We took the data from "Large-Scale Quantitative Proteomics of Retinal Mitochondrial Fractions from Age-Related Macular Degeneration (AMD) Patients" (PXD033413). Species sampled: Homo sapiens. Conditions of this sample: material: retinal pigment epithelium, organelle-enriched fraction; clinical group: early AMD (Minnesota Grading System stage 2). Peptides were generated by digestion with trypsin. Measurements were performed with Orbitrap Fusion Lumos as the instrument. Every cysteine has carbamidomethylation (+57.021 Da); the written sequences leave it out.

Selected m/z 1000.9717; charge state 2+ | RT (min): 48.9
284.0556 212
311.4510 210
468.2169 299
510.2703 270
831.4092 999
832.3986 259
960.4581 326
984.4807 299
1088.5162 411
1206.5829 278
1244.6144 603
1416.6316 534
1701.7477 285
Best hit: VASGGGGVGDGVQEPTTGNWR (90%)
Modifications: none
Chemical formula: C83H129N27O31
Precursor error: -3.0 ppm
Share of listed intensity explained: 64%
Backbone bonds with an ion: 5 of 20
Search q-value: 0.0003
Protein match: Dynamin-1-like protein (DNM1L, O00429)
Position in protein: 570-590
Stretches of unproven order: V1-V8, G9-D10, G11-V12, P15-R21
Interpreted peaks:
- y7, 831.4092
- y8, 960.4581
- y9, 1088.5162
- y11, 1244.6144
- y13, 1416.6316
- b7-H2O, 468.2169